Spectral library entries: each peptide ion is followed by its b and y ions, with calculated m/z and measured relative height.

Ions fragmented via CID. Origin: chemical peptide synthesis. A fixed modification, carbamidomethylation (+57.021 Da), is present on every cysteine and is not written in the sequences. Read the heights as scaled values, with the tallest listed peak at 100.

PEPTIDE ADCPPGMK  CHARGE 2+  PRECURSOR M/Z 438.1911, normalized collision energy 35
mass:147.11 height:2 ann:y1; mass:187.07 height:10 ann:b2; mass:216.62 height:1 ann:y4^2; mass:265.14 height:1 ann:y5^2; mass:278.15 height:1 ann:y2; mass:335.17 height:3 ann:y3;
mass:345.16 height:100 ann:y6^2; mass:347.10 height:42 ann:b3; mass:402.67 height:9 ann:y7^2; mass:432.23 height:8 ann:y4; mass:444.15 height:1 ann:b4; mass:529.28 height:64 ann:y5;
mass:541.21 height:2 ann:b5; mass:598.23 height:1 ann:b6; mass:689.31 height:28 ann:y6; mass:729.27 height:3 ann:b7; mass:804.34 height:1 ann:y7

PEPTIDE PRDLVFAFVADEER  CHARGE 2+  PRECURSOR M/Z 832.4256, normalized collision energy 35
mass:254.16 height:5 ann:b2; mass:304.16 height:26 ann:y2; mass:369.19 height:11 ann:b3; mass:400.23 height:1 ann:b7^2; mass:433.20 height:44 ann:y3; mass:433.21 height:44 ann:y7^2;
mass:473.76 height:2 ann:b8^2; mass:482.27 height:4 ann:b4; mass:523.30 height:1 ann:b9^2; mass:542.26 height:1 ann:y9^2; mass:548.23 height:5 ann:y4; mass:581.34 height:9 ann:b5;
mass:616.33 height:1 ann:b11^2; mass:619.27 height:7 ann:y5; mass:648.34 height:1 ann:y11^2; mass:680.85 height:1 ann:b12^2; mass:705.85 height:1 ann:y12^2; mass:718.34 height:9 ann:y6;
mass:728.41 height:9 ann:b6; mass:745.37 height:2 ann:b13^2; mass:783.90 height:10 ann:y13^2; mass:799.45 height:14 ann:b7; mass:865.41 height:15 ann:y7; mass:936.44 height:19 ann:y8;
mass:946.51 height:14 ann:b8; mass:1045.58 height:15 ann:b9; mass:1083.51 height:41 ann:y9; mass:1116.62 height:10 ann:b10; mass:1182.58 height:14 ann:y10; mass:1231.65 height:100 ann:b11;
mass:1295.66 height:28 ann:y11; mass:1360.69 height:45 ann:b12; mass:1410.69 height:35 ann:y12; mass:1489.73 height:23 ann:b13

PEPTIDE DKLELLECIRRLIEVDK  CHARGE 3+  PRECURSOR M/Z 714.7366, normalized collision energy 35
mass:244.13 height:4 ann:b2; mass:262.14 height:2 ann:y2; mass:300.17 height:1 ann:b5^2; mass:302.17 height:1 ann:y5^2; mass:357.21 height:6 ann:b3; mass:361.21 height:2 ann:y3;
mass:421.24 height:1 ann:b7^2; mass:486.26 height:3 ann:b4; mass:490.25 height:2 ann:y4; mass:501.25 height:1 ann:b8^2; mass:514.81 height:1 ann:y8^2; mass:557.79 height:1 ann:b9^2;
mass:571.36 height:1 ann:y9^2; mass:599.34 height:4 ann:b5; mass:603.33 height:2 ann:y5; mass:651.37 height:9 ann:y10^2; mass:713.90 height:1 ann:b11^2; mass:716.42 height:1 ann:y6;
mass:770.44 height:4 ann:b12^2; mass:772.43 height:15 ann:y12^2; mass:826.98 height:3 ann:b13^2; mass:828.98 height:18 ann:y13^2; mass:841.47 height:8 ann:b7; mass:872.52 height:3 ann:y7;
mass:891.50 height:18 ann:b14^2; mass:893.50 height:63 ann:y14^2; mass:941.03 height:18 ann:b15^2; mass:950.04 height:100 ann:y15^2; mass:998.55 height:30 ann:b16^2; mass:1001.50 height:1 ann:b8;
mass:1014.09 height:1 ann:y16^2; mass:1028.62 height:1 ann:y8; mass:1114.58 height:1 ann:b9; mass:1141.71 height:1 ann:y9; mass:1270.68 height:1 ann:b10; mass:1301.74 height:1 ann:y10;
mass:1426.78 height:1 ann:b11; mass:1430.78 height:1 ann:y11; mass:1539.87 height:1 ann:b12